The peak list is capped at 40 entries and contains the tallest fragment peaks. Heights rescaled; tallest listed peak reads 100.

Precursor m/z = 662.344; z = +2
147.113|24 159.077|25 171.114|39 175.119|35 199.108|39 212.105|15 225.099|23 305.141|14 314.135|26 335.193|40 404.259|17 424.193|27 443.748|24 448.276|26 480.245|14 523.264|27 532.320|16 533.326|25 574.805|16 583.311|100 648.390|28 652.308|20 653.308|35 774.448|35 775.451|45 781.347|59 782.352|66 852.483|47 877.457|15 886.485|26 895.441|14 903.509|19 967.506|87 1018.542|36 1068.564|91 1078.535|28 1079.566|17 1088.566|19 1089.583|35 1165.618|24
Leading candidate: GTPTDGFTVLSTK
Est. probability: 0.99
Close rivals: nothing close
Modifications: none | Monoisotopic mass: 1322.6718 Da | Matched intensity: 41% | Bonds covered: 8 of 12 | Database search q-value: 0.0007 | Organism: Mus musculus | Measured neutral mass: 1322.673 Da | Peptide ends: one end was not made by the enzyme | Stretches of unproven order: G1-T2, G6-F7, T8-V9, S11-T12
Peak identities: 147.113 is y1, 159.077 is b2, 314.135 is PTD internal, 335.193 is y3, 448.276 is y4, 574.805 is y11-NH3++, 583.311 is y11++, 648.390 is y6, 852.483 is y8, 967.506 is y9, 1068.564 is y10, 1165.618 is y11

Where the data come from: Biological source: Mus musculus. Protease: trypsin. Setup: Orbitrap Exploris 480, HCD.